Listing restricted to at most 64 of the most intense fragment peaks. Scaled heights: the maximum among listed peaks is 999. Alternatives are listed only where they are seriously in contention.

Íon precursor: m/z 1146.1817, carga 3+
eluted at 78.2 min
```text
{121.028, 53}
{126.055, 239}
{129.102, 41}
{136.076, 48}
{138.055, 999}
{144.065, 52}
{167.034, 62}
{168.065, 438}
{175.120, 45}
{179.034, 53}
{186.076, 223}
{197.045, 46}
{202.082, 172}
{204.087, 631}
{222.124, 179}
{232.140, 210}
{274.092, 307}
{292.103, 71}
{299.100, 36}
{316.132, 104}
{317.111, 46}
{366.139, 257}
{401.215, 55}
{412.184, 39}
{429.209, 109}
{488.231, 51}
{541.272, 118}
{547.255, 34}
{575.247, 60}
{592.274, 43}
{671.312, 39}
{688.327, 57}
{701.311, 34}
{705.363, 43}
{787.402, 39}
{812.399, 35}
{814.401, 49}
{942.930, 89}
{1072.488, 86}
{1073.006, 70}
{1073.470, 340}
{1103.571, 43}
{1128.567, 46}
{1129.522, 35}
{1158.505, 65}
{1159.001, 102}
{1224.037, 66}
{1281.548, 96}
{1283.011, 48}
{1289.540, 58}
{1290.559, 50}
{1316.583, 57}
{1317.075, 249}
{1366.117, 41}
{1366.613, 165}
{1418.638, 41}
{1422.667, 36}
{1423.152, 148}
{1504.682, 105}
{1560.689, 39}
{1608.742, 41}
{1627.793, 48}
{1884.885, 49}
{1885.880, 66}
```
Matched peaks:
mz,ion
175.120,y1
232.140,y2
541.272,y5
701.311,y6
1073.470,y10
1289.540,y12
1627.793,y15
814.401,y15++
1884.885,y17
942.930,y17++
1072.488,y19++
1158.505,y21++
1224.037,y22++
1281.548,y23++
1317.075,y24++
1366.613,y25++
1423.152,y26++
1504.682,y27++
202.082,b2
316.132,b3
429.209,b4
592.274,b5
705.363,b6
299.100,b3-NH3
412.184,b4-NH3
575.247,b5-NH3
688.327,b6-NH3
787.402,b7-NH3
1316.583,b24-NH3++
401.215,a4
136.076,immonium Y
1159.001,y21++ M+1
1885.880,y17 M+1
Ranking:
* SNNLYLVAN(deam)MGDMQPC(cam)PLKTDPTSSC(cam)PPDGR (almost certain)
Molecular formula: C142H226N40O51S4
Calculated monoisotopic mass: 3435.5203 Da
Mass error: +0.8 ppm
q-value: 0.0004
Organism: Dicentrarchus labrax
Residues whose order the peaks leave open: S1-N2, G11-D12, M13-Q14, P15-C16, P17-K19, T20-D21, P22-S25, P27-D29

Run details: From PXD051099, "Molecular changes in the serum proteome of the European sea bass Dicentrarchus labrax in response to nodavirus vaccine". Origin (species): Dicentrarchus labrax. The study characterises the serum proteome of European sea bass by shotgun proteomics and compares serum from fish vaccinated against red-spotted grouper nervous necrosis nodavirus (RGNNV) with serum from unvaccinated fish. Sample conditions: material: blood serum. Cleavage enzyme: trypsin. Source instrument: Orbitrap Exploris 480.